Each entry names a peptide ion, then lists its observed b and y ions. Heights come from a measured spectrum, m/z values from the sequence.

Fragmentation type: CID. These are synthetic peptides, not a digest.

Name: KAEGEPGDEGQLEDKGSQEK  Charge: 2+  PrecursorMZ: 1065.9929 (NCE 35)
1001.95 100% y19^2, 1616.74 80% y15
784.35 67% b8, 1455.62 57% b14
1347.64 55% y12, 676.36 54% y6
1033.52 38% y9, 515.25 30% b5
1218.60 29% y11, 901.91 28% y17^2
791.39 26% y7, 808.87 26% y15^2
992.94 23% b19^2, 548.27 22% y5
1340.60 22% b13, 913.39 18% b9
966.43 18% y18^2, 920.43 12% y8
1211.55 12% b12, 1583.72 12% b15
928.42 9% b18^2, 1802.80 9% y17
792.36 6% b15^2, 1098.47 6% b11
329.18 4% b3, 491.25 4% y4
970.41 4% b10, 864.39 3% b17^2
1161.57 3% y10, 1462.67 3% y13
1727.77 3% b17, 386.20 2% b4
404.21 2% y3, 609.80 2% y11^2
674.32 2% y12^2, 873.39 2% y16^2
1640.74 2% b16, 669.32 1% b7
670.80 1% b13^2, 1519.69 1% y14

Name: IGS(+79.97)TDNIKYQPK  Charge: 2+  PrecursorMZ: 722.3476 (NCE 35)
665.81 100% y11^2, 554.19 57% b5
663.38 28% y5, 890.51 24% y7
1200.53 24% b10, 244.17 21% y2
1106.58 17% y9, 776.47 10% y6
1005.54 8% y8, 372.22 7% y3
781.31 5% b7, 909.41 5% b8
1072.47 3% b9, 600.77 2% b10^2
649.29 2% b11^2, 338.11 1% b3
439.16 1% b4, 668.23 1% b6

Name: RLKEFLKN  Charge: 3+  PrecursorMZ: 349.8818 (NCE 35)
458.29 100% b7^2, 398.29 59% b3
261.16 41% y2, 264.17 41% b4^2
270.19 29% b2, 374.24 24% y3
521.31 24% y4, 133.06 18% y1
394.24 12% b6^2, 527.33 6% b4

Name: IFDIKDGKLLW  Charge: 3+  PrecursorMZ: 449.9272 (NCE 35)
544.31 100% y9^2, 617.37 66% b5
486.80 46% y8^2, 376.19 22% b3
261.16 10% b2, 572.34 7% b10^2
731.41 6% y6, 205.10 4% y1
430.26 4% y7^2, 515.80 2% b9^2
732.39 2% b6, 309.19 1% b5^2
366.70 1% b6^2, 431.27 1% y3
616.38 1% y5

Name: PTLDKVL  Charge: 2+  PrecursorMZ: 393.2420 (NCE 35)
587.38 100% y5, 327.69 73% b6^2
688.42 54% y6, 654.38 46% b6
199.11 43% b2, 555.31 40% b5
474.29 27% y4, 427.22 20% b4
231.17 19% y2, 132.10 16% y1
294.19 13% y5^2, 359.27 11% y3
312.19 7% b3, 344.72 5% y6^2
237.65 1% y4^2, 278.16 1% b5^2

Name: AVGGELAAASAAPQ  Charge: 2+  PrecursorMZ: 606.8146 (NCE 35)
969.50 100% b12, 244.13 79% y2
740.39 47% b9, 473.24 38% y5
544.27 28% y6, 598.32 27% b7
669.36 24% b8, 898.46 19% b11
315.17 17% y3, 827.43 11% b10
615.31 9% y7, 686.35 8% y8
527.28 7% b6, 386.20 6% y4
799.43 6% y9, 414.20 3% b5
1066.55 2% b13

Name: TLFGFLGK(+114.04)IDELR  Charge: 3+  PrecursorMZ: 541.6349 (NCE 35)
704.88 100% y11^2, 215.14 6% b2
631.35 6% y10^2, 532.27 3% y4
645.36 2% y5, 472.76 1% y7^2
529.30 1% y8^2, 602.84 1% y9^2

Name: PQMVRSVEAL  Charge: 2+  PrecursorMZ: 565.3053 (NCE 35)
499.76 100% b9^2, 464.24 59% b8^2
904.49 44% y8, 226.12 23% b2
773.45 19% y7, 798.43 19% b7
927.47 18% b8, 674.38 10% y6
357.16 8% b3, 399.72 8% b7^2
456.23 8% b4, 998.51 8% b9
612.33 7% b5, 203.14 6% y2
1032.55 5% y9, 332.18 3% y3
387.23 2% y7^2, 516.78 2% y9^2
518.28 2% y5, 699.36 2% b6

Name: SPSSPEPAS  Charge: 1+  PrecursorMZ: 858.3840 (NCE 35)
585.25 100% b6, 500.24 87% y5
753.34 69% b8, 274.14 30% y3
587.27 25% y6, 771.35 8% y8
674.30 7% y7, 359.16 4% b4
456.21 4% b5, 682.30 4% b7
403.18 3% y4

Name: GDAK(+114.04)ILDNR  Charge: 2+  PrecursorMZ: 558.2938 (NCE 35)
289.16 100% y2, 630.36 100% y5
517.27 97% y4, 472.27 94% y7^2
404.19 70% y3, 827.43 67% b7
599.31 63% b5, 712.40 53% b6
486.23 52% b4, 436.75 34% y6^2
529.78 25% y8^2, 300.16 15% b5^2
173.06 10% b2, 872.49 7% y6
941.47 7% b8, 175.12 5% y1
244.09 4% b3, 356.70 3% b6^2
414.22 3% b7^2, 471.24 3% b8^2

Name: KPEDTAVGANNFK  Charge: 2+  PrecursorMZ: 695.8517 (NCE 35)
631.80 100% y12^2, 650.33 100% y6
921.48 74% y9, 1262.60 71% y12
1165.55 68% y11, 741.38 61% b7
1036.51 61% y10, 749.39 52% y7
470.22 39% b4, 820.43 35% y8
642.31 32% b6, 1244.59 26% b12
522.27 19% y4, 622.80 19% b12^2
869.44 19% b9, 1097.52 19% b11
226.15 16% b2, 571.27 16% b5
983.48 16% b10, 593.30 13% y5
294.18 10% y2, 408.22 10% y3
549.26 10% b11^2, 798.40 10% b8
355.20 6% b3, 492.24 3% b10^2
583.28 3% y11^2

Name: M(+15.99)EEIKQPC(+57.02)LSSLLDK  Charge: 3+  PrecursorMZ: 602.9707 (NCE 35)
765.91 100% y13^2, 516.77 83% y9^2
701.39 67% y12^2, 775.37 59% b6
644.85 57% y11^2, 575.34 41% y5
662.37 40% y6, 519.21 31% b4
406.13 23% b3, 573.27 21% b9^2
277.09 20% b2, 773.39 19% b13^2
830.90 19% b14^2, 1032.45 19% b8
580.80 16% y10^2, 647.31 11% b5
262.14 6% y2, 375.22 6% y3
388.23 6% y7^2, 488.31 6% y4
935.49 6% y8, 288.17 4% y5^2
468.25 4% y8^2, 244.66 3% y4^2
324.16 3% b5^2, 436.71 3% b7^2
660.30 3% b11^2, 716.84 3% b12^2
188.12 1% y3^2, 616.79 1% b10^2
872.42 1% b7, 1160.60 1% y10

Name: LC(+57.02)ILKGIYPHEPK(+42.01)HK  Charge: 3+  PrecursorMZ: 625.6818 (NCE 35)
801.46 100% y13^2, 744.92 81% y12^2
598.34 64% b10^2, 551.33 59% y4
864.97 53% b14^2, 662.86 48% b11^2
688.38 40% y11^2, 457.75 36% y7^2
274.12 26% b2, 539.28 25% y8^2
817.43 24% y6, 961.55 24% b8
387.21 23% b3, 680.37 22% y5
595.82 21% y9^2, 914.48 21% y7
881.48 19% y14^2, 796.44 18% b13^2
409.22 17% y6^2, 500.29 15% b4
798.49 15% b7, 529.81 10% b9^2
284.17 9% y2, 399.75 6% b7^2
481.28 6% b8^2, 1077.55 6% y8
454.28 4% y3, 685.41 4% b6
1058.61 4% b9, 340.69 3% y5^2
343.21 3% b6^2, 314.70 2% b5^2
711.38 2% b12^2, 1195.67 2% b10
227.64 1% y3^2, 276.17 1% y4^2
1247.65 1% y10, 1324.71 1% b11